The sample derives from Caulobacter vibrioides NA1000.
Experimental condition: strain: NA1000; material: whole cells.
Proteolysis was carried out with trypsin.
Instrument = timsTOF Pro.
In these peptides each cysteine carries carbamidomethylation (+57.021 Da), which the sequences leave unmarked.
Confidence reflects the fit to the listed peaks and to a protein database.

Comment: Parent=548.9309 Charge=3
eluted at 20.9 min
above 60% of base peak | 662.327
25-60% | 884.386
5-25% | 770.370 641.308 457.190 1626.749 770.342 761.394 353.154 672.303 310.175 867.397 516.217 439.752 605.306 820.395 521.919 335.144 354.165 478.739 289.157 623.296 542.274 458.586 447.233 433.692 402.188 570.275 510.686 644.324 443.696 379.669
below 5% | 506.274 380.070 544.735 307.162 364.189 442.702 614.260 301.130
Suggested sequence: AM[Oxidation]THIAENVGGTHYK, probability 0.99
Modified residues: oxidation on M2
Elemental formula: C70H109N21O23S
Monoisotopic mass: 1643.7726 Da
Error: -1.0 ppm
Matched intensity: 64%
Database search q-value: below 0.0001
Protein match: Bacterial ceramide synthase (bcerS, A0A0H3C8X0)
Residues: 361-375
Species: Caulobacter vibrioides
Measured neutral mass: 1643.771 Da
Order not fixed by the main ion series: A1-H4, G11-T12, Y14-K15
Explained peaks:
310.175	y2 +YK
447.233	y3 +H
605.306	y5 +GT
662.327	y6 +G
761.394	y7 +V
457.190	b4
570.275	b5 +I
641.308	b6 +A
770.342	b7 +E
884.386	b8 +N
442.702	b8²⁺
644.324	y6-H2O
506.274	b5-CH4SO
623.296	b6-H2O
820.395	b8-CH4SO
433.692	b8-H2O²⁺
542.274	a5
301.130	internal-HY
353.154	internal-GGTH